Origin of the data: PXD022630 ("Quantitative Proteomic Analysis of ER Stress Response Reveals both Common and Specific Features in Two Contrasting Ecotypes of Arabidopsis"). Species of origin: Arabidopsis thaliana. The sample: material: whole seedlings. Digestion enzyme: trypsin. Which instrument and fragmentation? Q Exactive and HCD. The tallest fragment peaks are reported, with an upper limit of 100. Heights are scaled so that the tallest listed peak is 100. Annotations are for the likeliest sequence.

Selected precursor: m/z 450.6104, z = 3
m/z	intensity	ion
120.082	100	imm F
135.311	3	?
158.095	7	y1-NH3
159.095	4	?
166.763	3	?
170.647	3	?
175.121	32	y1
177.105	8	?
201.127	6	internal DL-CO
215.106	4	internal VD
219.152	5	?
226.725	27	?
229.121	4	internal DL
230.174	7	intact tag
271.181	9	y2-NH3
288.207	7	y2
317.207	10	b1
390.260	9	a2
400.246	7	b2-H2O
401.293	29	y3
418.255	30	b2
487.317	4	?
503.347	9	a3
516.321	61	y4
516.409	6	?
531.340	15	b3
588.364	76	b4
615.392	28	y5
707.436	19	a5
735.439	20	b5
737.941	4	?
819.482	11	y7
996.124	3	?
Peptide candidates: {"(tmt)-STLGFVDLLR": "99%"}
Mods: a TMT 6/10/11-plex tag on the N-terminus
Elemental formula: C59[13C]4H105N14[15N]O17
Matched intensity: 88%
Backbone bonds with an ion: 9 of 9
Taxon: Arabidopsis thaliana
Cleavage: one end was not made by the enzyme